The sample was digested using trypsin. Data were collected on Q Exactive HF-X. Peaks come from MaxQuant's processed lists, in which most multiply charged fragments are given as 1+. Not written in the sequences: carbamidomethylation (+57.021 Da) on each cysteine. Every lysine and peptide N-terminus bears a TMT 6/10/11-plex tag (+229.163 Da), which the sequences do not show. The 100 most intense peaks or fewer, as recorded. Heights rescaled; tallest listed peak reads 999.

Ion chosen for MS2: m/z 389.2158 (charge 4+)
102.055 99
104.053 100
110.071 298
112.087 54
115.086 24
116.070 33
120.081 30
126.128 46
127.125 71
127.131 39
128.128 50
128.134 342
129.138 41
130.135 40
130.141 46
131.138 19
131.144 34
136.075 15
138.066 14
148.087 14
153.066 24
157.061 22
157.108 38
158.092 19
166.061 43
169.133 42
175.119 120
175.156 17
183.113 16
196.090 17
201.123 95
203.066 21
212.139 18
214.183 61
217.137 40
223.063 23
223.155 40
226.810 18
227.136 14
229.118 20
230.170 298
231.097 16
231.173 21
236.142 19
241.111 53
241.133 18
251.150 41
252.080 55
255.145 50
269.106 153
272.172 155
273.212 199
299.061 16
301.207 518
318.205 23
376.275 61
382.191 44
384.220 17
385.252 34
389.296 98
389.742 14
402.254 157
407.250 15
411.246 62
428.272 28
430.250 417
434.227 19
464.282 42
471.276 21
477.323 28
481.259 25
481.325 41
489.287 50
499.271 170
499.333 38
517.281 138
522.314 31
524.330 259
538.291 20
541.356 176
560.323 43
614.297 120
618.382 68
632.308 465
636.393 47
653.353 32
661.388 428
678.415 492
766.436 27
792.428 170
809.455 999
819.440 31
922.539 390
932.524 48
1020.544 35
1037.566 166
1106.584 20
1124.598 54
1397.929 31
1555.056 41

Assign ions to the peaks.
175.119 -> y1 +R, 272.172 -> y2 +P, 428.272 -> y3 +R, 541.356 -> y4 +L, 678.415 -> y5 +H, 226.810 -> y5^3+, 809.455 -> y6 +M, 922.539 -> y7 +I, 1037.566 -> y8 +D, 1124.598 -> y9 +S, 301.207 -> b1 +A, 430.250 -> b2 +E, 517.281 -> b3 +S, 632.308 -> b4 +D, 157.108 -> y1-H2O, 158.092 -> y1-NH3, 255.145 -> y2-NH3, 411.246 -> y3-NH3, 524.330 -> y4-NH3, 661.388 -> y5-NH3, 792.428 -> y6-NH3, 1020.544 -> y8-NH3, 1106.584 -> y9-H2O, 499.271 -> b3-H2O, 614.297 -> b4-H2O, 273.212 -> a1, 402.254 -> a2, 489.287 -> a3, 201.123 -> int. DI-CO, 203.066 -> int. SD, 223.155 -> int. HL-CO, 229.118 -> int. DI, 241.111 -> int. MH-CO, 251.150 -> int. HL, 269.106 -> int. MH, 382.191 -> int. IMH, 407.250 -> int. HLR, 538.291 -> int. MHLR, 102.055 -> immonium E, 104.053 -> immonium M, 110.071 -> immonium H, 112.087 -> immonium R-NH3, 230.170 -> cleaved tag, 126.128 -> reporter, 127.125 -> reporter, 127.131 -> reporter, 128.128 -> reporter, 128.134 -> reporter, 129.138 -> reporter, 130.135 -> reporter, 130.141 -> reporter, 131.138 -> reporter, 131.144 -> reporter, 231.173 -> cleaved tag isotope

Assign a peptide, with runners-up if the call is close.
AESDIMHLRPR
ID confidence: 99%

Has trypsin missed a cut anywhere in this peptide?
Zero.

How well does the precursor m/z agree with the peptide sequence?
The computed m/z is 389.2159; the error is therefore -0.4 ppm.

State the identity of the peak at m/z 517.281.
m/z 517.281: b3, the first 3 residues (AES), charge 1+.

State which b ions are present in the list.
b1, b2, b3 and b4.